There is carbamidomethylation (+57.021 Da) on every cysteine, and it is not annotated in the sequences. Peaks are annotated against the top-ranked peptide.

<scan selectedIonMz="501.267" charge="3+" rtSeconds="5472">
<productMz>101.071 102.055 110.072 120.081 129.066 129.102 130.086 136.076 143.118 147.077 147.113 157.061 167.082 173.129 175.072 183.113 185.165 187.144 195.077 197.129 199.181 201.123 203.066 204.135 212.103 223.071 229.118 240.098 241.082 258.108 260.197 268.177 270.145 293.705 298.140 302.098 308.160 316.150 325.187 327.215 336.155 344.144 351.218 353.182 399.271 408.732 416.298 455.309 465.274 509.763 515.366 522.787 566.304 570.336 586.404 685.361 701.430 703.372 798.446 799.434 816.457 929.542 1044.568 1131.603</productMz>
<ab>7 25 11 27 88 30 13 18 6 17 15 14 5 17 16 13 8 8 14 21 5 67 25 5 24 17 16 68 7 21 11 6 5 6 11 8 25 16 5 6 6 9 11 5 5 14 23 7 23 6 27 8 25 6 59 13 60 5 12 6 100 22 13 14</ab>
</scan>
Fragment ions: y2 = 260.20, y3 = 416.30, y4 = 515.37, y5 = 586.40, y5(2+) = 293.71, y6 = 701.43, y6(2+) = 351.22, y7 = 816.46, y7(2+) = 408.73, y8 = 929.54, y8(2+) = 465.27, y9 = 1044.57, y9(2+) = 522.79, y10 = 1131.60, y10(2+) = 566.30, b2 = 258.11, y3-NH3 = 399.27, y7-H2O = 798.45, y7-NH3 = 799.43, b2-H2O = 240.10, b2-NH3 = 241.08, b3-H2O = 353.18, a1 = 102.06, internal IS-CO = 173.13, internal SD-CO = 175.07, internal IS-H2O = 183.11, internal IS = 201.12, internal SD = 203.07, internal DI = 229.12, internal ISD-H2O = 298.14, internal DDA = 302.10, internal ISD = 316.15, internal AVR = 327.22, internal DID = 344.14, internal AVRK = 455.31, Imm-Q = 101.07
Proposed peptide: EQISDIDDAVRKL (prob. 0.99)
Chemical formula: C63H108N18O24
Calculated mass: 1500.7784 Da
Matched intensity: 65%
Cleavages seen: 10 of 12
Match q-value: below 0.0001
Protein match: Activated RNA polymerase II transcriptional coactivator p15 (Sub1, P11031)
Stretches of unproven order: E1-Q2, K12-L13

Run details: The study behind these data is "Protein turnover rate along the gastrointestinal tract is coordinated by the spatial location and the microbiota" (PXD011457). Taxonomy: Mus musculus. Sample details: fraction: SAX fraction pH 11. Enzyme: trypsin. MS2 fragmentation method: HCD.